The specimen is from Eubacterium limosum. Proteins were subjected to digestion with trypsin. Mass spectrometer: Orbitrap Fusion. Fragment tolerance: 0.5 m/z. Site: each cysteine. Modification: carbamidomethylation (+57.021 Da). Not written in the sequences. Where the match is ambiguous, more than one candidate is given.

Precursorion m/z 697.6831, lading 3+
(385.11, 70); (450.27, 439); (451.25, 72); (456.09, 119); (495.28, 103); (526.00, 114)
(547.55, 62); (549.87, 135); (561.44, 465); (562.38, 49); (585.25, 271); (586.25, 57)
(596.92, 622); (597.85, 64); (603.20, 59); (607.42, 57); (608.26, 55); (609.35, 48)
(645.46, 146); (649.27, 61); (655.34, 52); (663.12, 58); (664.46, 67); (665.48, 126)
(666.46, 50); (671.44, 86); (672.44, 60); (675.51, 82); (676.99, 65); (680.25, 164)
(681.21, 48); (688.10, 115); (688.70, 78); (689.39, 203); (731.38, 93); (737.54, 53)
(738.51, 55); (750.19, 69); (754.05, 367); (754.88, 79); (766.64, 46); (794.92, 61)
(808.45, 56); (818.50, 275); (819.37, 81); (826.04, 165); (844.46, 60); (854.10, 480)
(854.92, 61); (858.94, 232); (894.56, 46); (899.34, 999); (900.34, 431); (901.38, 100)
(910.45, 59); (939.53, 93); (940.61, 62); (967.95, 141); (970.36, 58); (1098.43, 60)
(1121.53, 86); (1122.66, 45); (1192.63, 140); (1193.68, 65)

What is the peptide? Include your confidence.
GVDIAELPVVGAAPEYM[+15.9949]SEK
Match confidence: very strong

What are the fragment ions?
385.11 = b4; 450.27 = y7²⁺; 456.09 = b5; 526.00 = b11²⁺; 549.87 = y10²⁺; 561.44 = b12²⁺; 585.25 = b6; 586.25 = b6 M+1; 596.92 = b13²⁺; 645.46 = b14²⁺; 655.34 = y5-H2O; 680.25 = b7-H2O; 681.21 = b7-H2O M+1; 754.05 = y14²⁺; 818.50 = y15²⁺; 854.10 = y16²⁺; 894.56 = b9; 899.34 = y7; 900.34 = y7 M+1; 910.45 = y17²⁺; 967.95 = y18²⁺; 970.36 = y8; 1098.43 = y10; 1121.53 = b12; 1122.66 = b12 M+1; 1192.63 = b13; 1193.68 = b13 M+1

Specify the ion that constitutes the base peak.
m/z 899.34 is assigned as y7, that is, the last 7 residues (PEYMSEK), charge 1+.

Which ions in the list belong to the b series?
b4, b5, b6, b9, b11, b12, b13 and b14.

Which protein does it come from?
Carbon monoxide dehydrogenase (cooS, A0AAC9W304), residues 541 to 560 (not unique: other genes encoding it, 1).